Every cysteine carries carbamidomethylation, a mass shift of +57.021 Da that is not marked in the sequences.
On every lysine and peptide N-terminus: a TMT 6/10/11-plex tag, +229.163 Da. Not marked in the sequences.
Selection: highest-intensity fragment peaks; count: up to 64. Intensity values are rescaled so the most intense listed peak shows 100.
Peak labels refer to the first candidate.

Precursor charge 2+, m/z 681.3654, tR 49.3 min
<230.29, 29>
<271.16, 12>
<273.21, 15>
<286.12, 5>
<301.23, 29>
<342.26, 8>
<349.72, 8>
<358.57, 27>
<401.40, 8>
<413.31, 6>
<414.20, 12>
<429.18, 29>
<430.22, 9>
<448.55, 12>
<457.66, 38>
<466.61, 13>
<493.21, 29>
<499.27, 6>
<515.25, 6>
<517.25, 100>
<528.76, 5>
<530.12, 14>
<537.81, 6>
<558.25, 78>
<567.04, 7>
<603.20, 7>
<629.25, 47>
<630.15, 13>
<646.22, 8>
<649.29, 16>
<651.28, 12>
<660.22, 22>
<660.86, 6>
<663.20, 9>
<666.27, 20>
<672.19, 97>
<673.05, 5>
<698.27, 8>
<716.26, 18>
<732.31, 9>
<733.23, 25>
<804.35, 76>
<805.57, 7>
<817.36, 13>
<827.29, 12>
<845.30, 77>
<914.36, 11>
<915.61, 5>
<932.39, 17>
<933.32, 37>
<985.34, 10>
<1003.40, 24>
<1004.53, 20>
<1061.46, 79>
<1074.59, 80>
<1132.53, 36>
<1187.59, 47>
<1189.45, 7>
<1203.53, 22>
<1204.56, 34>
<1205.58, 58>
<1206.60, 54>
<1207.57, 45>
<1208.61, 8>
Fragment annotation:
430.22,y4
517.25,y5 +S
646.22,y6 +E
733.23,y7 +S
804.35,y8 +A
933.32,y9 +E
1061.46,y11 +GA
301.23,b1 +A
429.18,b3 +GA
558.25,b4 +E
629.25,b5 +A
845.30,b7 +SE
932.39,b8 +S
1003.40,b9 +A
1074.59,b10 +A
1187.59,b11 +L
271.16,y2-NH3
413.31,y4-NH3
499.27,y5-H2O
698.27,b6-H2O
827.29,b7-H2O
914.36,b8-H2O
985.34,b9-H2O
273.21,a1
817.36,a7
716.26,b6 or y7-NH3
672.19,parent-H2O 2+
630.15,b5 13C
Best match: AGAEASESAALR
Probability: 99%
Modified residues: only the fixed ones | Chemical formula: C53[13C]4H97N16[15N]O21 | Calculated mass: 1360.7149 Da | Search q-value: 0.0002 | Precursor neutral mass: 1360.716 Da | Stretches of unproven order: G2-A3

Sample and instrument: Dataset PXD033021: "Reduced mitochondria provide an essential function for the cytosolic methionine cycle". The sample was obtained from Paratrimastix pyriformis. Digest: trypsin. Setup: Orbitrap Fusion, CID. Fragment masses are of low resolution, good to about 0.5 m/z.